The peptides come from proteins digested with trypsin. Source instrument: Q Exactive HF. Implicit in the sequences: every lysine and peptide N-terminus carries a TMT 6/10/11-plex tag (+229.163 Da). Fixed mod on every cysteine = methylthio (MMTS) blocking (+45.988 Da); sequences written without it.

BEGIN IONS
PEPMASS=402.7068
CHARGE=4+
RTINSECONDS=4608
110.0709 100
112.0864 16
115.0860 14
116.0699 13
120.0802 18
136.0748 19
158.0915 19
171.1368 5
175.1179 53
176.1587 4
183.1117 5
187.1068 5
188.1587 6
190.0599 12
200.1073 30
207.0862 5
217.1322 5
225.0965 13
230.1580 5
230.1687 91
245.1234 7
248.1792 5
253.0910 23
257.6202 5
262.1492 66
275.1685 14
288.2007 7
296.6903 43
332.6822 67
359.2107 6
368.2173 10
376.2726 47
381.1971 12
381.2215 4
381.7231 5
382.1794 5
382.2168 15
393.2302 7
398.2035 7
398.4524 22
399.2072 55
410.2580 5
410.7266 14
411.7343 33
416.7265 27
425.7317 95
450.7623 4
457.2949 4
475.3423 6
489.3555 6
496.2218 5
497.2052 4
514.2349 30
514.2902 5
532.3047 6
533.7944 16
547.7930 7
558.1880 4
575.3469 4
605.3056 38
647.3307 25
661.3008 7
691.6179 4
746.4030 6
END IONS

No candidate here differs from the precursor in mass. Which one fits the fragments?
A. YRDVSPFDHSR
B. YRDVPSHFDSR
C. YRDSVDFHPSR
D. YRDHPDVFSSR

Answer: A, YRDVSPFDHSR. Ion types: b and y; matched: 14 for A, 7 for B, 7 for C and 5 for D.

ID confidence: 0.99
Fragment assignments:
| m/z | ion |
|---|---|
| 175.1179 | y1 |
| 262.1492 | y2 |
| 399.2072 | y3 |
| 200.1073 | y3(2+) |
| 514.2349 | y4 |
| 257.6202 | y4(2+) |
| 661.3008 | y5 |
| 393.2302 | b1 |
| 275.1685 | b2(2+) |
| 332.6822 | b3(2+) |
| 382.2168 | b4(2+) |
| 425.7317 | b5(2+) |
| 547.7930 | b7(2+) |
| 605.3056 | b8(2+) |
| 158.0915 | y1-17 |
| 245.1234 | y2-17 |
| 381.1971 | y3-18 |
| 382.1794 | y3-17 |
| 496.2218 | y4-18 |
| 497.2052 | y4-17 |
| 532.3047 | b2-17 |
| 647.3307 | b3-17 |
| 746.4030 | b4-17 |
| 416.7265 | b5-18(2+) |
| 398.2035 | parent-18(4+) |
| 398.4524 | parent-17(4+) |
| 187.1068 | internal VS |
| 207.0862 | internal HS-18 |
| 225.0965 | internal HS |
| 253.0910 | internal DH |
| 110.0709 | imm H |
| 112.0864 | imm R-17 |
| 120.0802 | imm F |
| 136.0748 | imm Y |
| 230.1687 | whole tag |